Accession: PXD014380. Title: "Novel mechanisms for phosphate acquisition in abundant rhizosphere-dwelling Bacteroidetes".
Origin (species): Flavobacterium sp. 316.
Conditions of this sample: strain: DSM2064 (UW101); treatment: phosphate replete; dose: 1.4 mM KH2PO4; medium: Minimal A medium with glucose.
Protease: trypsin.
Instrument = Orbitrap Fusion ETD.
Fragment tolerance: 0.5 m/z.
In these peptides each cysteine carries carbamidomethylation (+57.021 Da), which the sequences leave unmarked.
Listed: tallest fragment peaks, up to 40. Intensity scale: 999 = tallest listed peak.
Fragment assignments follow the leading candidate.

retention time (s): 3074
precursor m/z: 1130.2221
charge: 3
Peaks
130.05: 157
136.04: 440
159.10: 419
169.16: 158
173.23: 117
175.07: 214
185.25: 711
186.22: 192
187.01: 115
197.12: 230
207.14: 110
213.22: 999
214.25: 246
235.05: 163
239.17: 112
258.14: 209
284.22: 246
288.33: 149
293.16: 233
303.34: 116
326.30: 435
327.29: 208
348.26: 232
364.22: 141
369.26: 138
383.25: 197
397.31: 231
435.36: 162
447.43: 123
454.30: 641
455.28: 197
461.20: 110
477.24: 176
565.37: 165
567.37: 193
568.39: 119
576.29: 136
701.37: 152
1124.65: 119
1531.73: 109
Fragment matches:
y1 +R: 175.07
y2 +I: 288.33
y3 +F: 435.36
y5 +HE: 701.37
b2 +IV: 213.22
b3 +L: 326.30
b4 +A: 397.31
a2: 185.25
immonium Y: 136.04
immonium W: 159.10
Candidate sequences:
#1 IVLAYEPVWAIGTGETASPEQAQEM(+15.99)HEFIR 0.60
Observed mass: 3387.644 Da